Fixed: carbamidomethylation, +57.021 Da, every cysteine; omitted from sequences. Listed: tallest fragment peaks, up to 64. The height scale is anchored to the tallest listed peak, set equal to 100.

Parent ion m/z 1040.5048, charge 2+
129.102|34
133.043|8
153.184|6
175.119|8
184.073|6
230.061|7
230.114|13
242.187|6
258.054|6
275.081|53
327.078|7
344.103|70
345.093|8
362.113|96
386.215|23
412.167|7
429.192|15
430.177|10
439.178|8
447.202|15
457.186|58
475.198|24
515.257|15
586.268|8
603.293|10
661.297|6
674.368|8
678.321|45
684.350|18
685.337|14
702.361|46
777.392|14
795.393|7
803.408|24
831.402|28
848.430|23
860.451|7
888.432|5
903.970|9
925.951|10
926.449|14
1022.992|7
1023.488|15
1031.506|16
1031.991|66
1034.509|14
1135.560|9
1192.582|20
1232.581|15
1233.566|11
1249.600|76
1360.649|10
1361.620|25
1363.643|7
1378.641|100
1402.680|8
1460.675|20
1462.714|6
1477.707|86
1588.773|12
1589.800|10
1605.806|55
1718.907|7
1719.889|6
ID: CNSIKVEGGTWAVYERPN
Chance of being right: 0.99
Other contenders: none
Molecular formula: C90H138N26O29S | Error: +5.1 ppm | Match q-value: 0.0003 | Cleavage: one end was not made by the enzyme | Residues the ladder does not order: C1-N2, P17-N18
Ion assignments: 133.04: a1, 230.11: y2, 242.19: int(IK), 258.05: b2-NH3, 275.08: b2, 344.10: b3-H2O, 362.11: b3, 386.22: y3, 447.20: a4, 457.19: b4-H2O, 475.20: b4, 515.26: y4, 586.27: b5-NH3, 603.29: b5, 661.30: y5-NH3, 674.37: a6, 678.32: y5, 684.35: b6-H2O, 685.34: b6-NH3, 702.36: b6, 777.39: y6, 803.41: y14^2, 831.40: b7, 848.43: y7, 888.43: b8, 925.95: b16^2, 926.45: b16^2 iso1, 1031.51: parent-H2O^2, 1031.99: parent-NH3^2, 1034.51: y8, 1135.56: y9, 1192.58: y10, 1232.58: b11, 1249.60: y11, 1360.65: y12-H2O, 1361.62: y12-NH3, 1378.64: y12, 1402.68: b13, 1460.68: y13-NH3, 1477.71: y13, 1588.77: y14-NH3, 1605.81: y14, 1718.91: y15

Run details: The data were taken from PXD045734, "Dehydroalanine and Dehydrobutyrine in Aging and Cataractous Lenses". The specimen is from Homo sapiens. Sample details: material: lens fiber cells; extract: urea-insoluble fraction; lens region: inner nucleus. enzyme=trypsin. Instrument: Q Exactive; fragmentation: HCD.